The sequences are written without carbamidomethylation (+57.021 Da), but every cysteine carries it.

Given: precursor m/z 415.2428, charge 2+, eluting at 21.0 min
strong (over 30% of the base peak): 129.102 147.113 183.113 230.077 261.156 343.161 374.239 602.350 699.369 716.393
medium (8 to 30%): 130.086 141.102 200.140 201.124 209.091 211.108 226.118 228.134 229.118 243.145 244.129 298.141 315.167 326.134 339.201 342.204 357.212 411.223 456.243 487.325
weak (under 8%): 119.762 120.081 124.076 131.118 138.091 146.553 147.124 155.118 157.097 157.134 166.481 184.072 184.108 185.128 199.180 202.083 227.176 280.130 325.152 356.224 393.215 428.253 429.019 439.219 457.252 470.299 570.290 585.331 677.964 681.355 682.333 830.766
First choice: INDILNK
Match confidence: 0.99
Backbone bonds with an ion: 6 of 6
Matched peaks: 129.10: y1-H2O, 130.09: y1-NH3, 147.11: y1, 199.18: int. IL-CO, 200.14: a2, 201.12: int. DI-CO, 202.08: int. ND-CO, 211.11: b2-NH3, 227.18: int. IL, 228.13: b2, 229.12: int. DI, 230.08: int. ND, 243.15: y2-H2O, 244.13: y2-NH3, 261.16: y2, 315.17: a3, 325.15: b3-H2O, 326.13: b3-NH3, 342.20: int. DIL, 343.16: b3, 357.21: y3-NH3, 374.24: y3, 428.25: a4, 439.22: b4-NH3, 456.24: b4, 470.30: y4-NH3, 487.33: y4, 602.35: y5, 699.37: y6-NH3, 716.39: y6

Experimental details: Cleavage enzyme: trypsin. Instrument and fragmentation method: Q Exactive HF, HCD.